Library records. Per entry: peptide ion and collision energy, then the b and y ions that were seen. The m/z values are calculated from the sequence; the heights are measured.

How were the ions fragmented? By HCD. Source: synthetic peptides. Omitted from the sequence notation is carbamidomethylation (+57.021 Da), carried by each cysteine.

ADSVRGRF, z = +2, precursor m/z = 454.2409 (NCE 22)
166.086  8 [y(1)]
187.071  17 [b(2)]
274.103  9 [b(3)]
317.693  8 [y(5)++]
361.209  1000 [y(6)++]
371.701  63 [b(7)++]
379.209  15 [y(3)]

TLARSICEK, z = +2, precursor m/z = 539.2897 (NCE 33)
147.113  1000 [y(1)]
215.139  450 [b(2)]
276.155  325 [y(2)]
286.176  52 [b(3)]
401.716  72 [b(7)++]
432.224  202 [y(7)++]
436.186  432 [y(3)]
442.277  157 [b(4)]
488.766  295 [y(8)++]
529.309  270 [b(5)]
549.270  53 [y(4)]
636.302  179 [y(5)]
642.393  709 [b(6)]
792.403  117 [y(6)]
802.424  622 [b(7)]
863.440  837 [y(7)]
931.467  945 [b(8)]
976.524  93 [y(8)]

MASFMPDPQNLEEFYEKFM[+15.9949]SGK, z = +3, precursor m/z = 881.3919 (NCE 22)
203.085  41 [b(2)]
290.117  36 [b(3)]
437.185  91 [b(4)]
568.226  159 [b(5)]
931.935  96 [y(15)++]
989.449  23 [y(16)++]
1037.975  1000 [y(17)++]
1103.495  144 [y(18)++]
1177.029  58 [y(19)++]
1220.545  71 [y(20)++]

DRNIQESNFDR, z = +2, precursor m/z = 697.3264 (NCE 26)
175.119  351 [y(1)]
272.135  40 [b(2)]
290.146  15 [y(2)]
386.178  23 [b(3)]
437.214  21 [y(3)]
499.262  22 [b(4)]
551.257  7 [y(4)]
552.757  8 [b(9)++]
627.321  35 [b(5)]
638.289  126 [y(5)]
639.813  1000 [y(10)++]
756.363  103 [b(6)]
767.332  44 [y(6)]
843.396  17 [b(7)]
895.390  64 [y(7)]
957.438  33 [b(8)]
1008.474  25 [y(8)]
1104.507  29 [b(9)]
1122.517  50 [y(9)]
1219.534  228 [b(10)]